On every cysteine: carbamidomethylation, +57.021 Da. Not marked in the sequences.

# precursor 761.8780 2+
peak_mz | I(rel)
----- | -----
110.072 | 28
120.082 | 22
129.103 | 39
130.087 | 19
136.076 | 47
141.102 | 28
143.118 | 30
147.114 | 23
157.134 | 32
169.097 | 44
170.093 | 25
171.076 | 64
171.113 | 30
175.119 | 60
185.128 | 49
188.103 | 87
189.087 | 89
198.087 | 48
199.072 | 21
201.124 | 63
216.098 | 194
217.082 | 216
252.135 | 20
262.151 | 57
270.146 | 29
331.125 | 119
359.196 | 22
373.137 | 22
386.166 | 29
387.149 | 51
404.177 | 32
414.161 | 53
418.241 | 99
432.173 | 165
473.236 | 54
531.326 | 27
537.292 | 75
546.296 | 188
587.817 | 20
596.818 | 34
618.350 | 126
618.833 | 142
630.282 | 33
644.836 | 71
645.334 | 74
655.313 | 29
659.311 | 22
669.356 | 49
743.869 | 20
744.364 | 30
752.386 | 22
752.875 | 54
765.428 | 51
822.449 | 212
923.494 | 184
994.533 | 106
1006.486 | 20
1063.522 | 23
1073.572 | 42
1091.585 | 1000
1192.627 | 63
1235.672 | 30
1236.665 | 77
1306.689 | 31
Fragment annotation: 175.119 is y(1); 262.151 is y(2); 418.241 is y(4); 531.326 is y(5); 765.428 is y(7); 822.449 is y(8); 923.494 is y(9); 994.533 is y(10); 1091.585 is y(11); 546.296 is y(11)(2+); 1192.627 is y(12); 596.818 is y(12)(2+); 217.082 is b(2); 331.125 is b(3); 432.173 is b(4); 1073.572 is y(11)-18; 537.292 is y(11)-18(2+); 587.817 is y(12)-18(2+); 644.836 is y(13)-18(2+); 645.334 is y(13)-17(2+); 199.072 is b(2)-18; 414.161 is b(4)-18; 189.087 is a(2); 404.177 is a(4); 752.875 is precursor-18(2+); 141.102 is internal PA-28; 143.118 is internal IG-28; 169.097 is internal PA; 171.113 is internal IG; 188.103 is internal NT-28; 198.087 is internal NT-18; 201.124 is internal SI; 216.098 is internal NT; 252.135 is internal TPA-18; 270.146 is internal TPA; 120.082 is immonium F
ID: SENTPATGFSIGVSR - near certain
Mods: none; Chemical formula: C64H103N19O24; Calculated mass: 1521.7423 Da; Precursor mass error: -0.6 ppm; Matched intensity: 76%; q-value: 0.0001; Source protein: Histidine--tRNA ligase (hisS, A0ABX6EJ14); Protein positions: 349-363; Observed mass: 1521.741 Da

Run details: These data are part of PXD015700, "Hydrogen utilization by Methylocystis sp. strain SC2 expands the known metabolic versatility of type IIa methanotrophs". This sample is of Methylocystis hydrogenophila origin. The study tests whether the type IIa methanotroph Methylocystis sp. strain SC2 can use hydrogen together with methane to raise biomass and protein yield. Cultures were grown at different CH4/O2 ratios with or without added H2, and their proteomes were compared by label-free proteomics. Sample conditions: strain: SC2; material: cells. Peptides were produced with trypsin as the protease. The measurements were made on Q Exactive.